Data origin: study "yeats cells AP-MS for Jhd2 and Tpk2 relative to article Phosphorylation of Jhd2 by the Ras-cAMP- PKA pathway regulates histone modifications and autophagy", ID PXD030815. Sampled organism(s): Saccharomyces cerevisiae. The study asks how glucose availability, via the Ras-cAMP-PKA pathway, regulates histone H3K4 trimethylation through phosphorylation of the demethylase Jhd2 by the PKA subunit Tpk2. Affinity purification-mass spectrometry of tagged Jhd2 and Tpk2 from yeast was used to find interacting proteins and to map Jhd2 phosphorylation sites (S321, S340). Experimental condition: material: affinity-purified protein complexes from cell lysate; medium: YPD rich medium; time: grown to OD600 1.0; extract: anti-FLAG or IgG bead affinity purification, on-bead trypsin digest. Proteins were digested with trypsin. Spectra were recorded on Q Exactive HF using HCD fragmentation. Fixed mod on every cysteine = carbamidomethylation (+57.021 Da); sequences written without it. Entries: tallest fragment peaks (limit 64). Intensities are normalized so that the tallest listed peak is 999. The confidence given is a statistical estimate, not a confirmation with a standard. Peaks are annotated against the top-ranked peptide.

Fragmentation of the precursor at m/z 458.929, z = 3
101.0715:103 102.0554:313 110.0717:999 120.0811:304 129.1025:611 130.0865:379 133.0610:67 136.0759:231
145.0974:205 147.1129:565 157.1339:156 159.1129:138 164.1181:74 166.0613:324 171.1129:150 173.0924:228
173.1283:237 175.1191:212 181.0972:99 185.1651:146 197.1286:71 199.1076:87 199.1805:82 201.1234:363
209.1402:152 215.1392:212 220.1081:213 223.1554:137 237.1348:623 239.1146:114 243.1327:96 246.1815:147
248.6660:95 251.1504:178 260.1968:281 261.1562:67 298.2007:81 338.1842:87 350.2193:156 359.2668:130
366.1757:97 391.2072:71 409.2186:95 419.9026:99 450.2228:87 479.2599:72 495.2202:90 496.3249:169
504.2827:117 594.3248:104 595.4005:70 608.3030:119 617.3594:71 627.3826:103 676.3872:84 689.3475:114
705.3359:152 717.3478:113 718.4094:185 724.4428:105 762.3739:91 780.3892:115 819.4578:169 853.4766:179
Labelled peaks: 147.1129 (y1); 246.1815 (y2); 359.2668 (y3); 496.3249 (y4); 248.6660 (y4++); 595.4005 (y5); 298.2007 (y5++); 724.4428 (y6); 853.4766 (y7); 237.1348 (b2); 338.1842 (b3); 409.2186 (b4); 780.3892 (b7); 129.1025 (y1-H2O); 130.0865 (y1-NH3); 391.2072 (b4-H2O); 762.3739 (b7-H2O); 209.1402 (a2); 350.2193 (internal VHI); 366.1757 (internal EVH); 479.2599 (internal EVHI); 495.2202 (internal EEVH); 102.0554 (imm E); 110.0717 (imm H)
Hits:
1) VHTAIEEVHIVK (confidence 99%)
Formula: C62H103N17O18 | Theoretical neutral mass: 1373.7667 Da | Share of listed intensity explained: 47% | Protein: Eukaryotic peptide chain release factor GTP-binding subunit (SUP35, P05453) | Organism: Saccharomyces cerevisiae | Residues whose order the peaks leave open: V1-H2